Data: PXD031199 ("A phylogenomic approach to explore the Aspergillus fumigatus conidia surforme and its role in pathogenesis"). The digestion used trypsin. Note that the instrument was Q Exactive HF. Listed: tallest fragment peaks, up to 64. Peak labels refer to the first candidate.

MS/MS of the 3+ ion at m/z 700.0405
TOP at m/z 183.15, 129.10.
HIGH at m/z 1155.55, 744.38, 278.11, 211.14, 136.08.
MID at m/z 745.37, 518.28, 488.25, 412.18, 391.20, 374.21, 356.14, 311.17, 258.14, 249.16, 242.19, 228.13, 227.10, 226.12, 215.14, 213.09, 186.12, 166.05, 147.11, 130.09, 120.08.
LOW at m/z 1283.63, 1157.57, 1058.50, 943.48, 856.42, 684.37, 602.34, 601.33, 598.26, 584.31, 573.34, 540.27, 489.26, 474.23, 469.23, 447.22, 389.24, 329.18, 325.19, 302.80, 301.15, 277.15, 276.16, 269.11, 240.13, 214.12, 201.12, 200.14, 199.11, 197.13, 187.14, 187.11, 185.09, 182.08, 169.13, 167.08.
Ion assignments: {"147.11": "y1 +K", "276.16": "y2 +E", "389.24": "y3 +L", "518.28": "y4 +E", "744.38": "y6 +PE", "943.48": "y8 +AQ", "1058.50": "y9 +D", "1155.55": "y10 +P", "211.14": "b2 +PL", "374.21": "b3 +Y", "488.25": "b4 +N", "601.33": "b5 +I", "129.10": "y1-H2O", "130.09": "y1-NH3", "258.14": "y2-H2O", "584.31": "b5-NH3", "684.37": "b6-H2O", "183.15": "a2", "185.09": "internal PD-CO", "187.14": "internal IT-CO", "197.13": "internal IT-H2O", "199.11": "internal PE-CO", "200.14": "internal NI-CO", "213.09": "internal PD", "215.14": "internal IT", "226.12": "internal QP", "227.10": "internal PE", "228.13": "internal NI", "242.19": "internal LK", "249.16": "internal LY-CO", "277.15": "internal LY", "278.11": "internal YN", "311.17": "internal NIT-H2O", "329.18": "internal NIT", "356.14": "internal PEE", "391.20": "internal LYN", "412.18": "internal PDAQ", "469.23": "internal PEEL", "136.08": "imm. Y"}
Peptide candidates:
- PLYNITLKPDAQPEELEK [confident, 99%]
Calculated mass: 2097.0994 Da; Error: +0.1 ppm; Cleavages seen: 12 of 17; Protein: Inhibitor I9 domain-containing protein (IFM60648_02395, A0ABQ0ZXH9); Location: 2-19; Neutral mass: 2097.100 Da; Stretches of unproven order: P1-L2, T6-K8, A11-Q12, P13-E14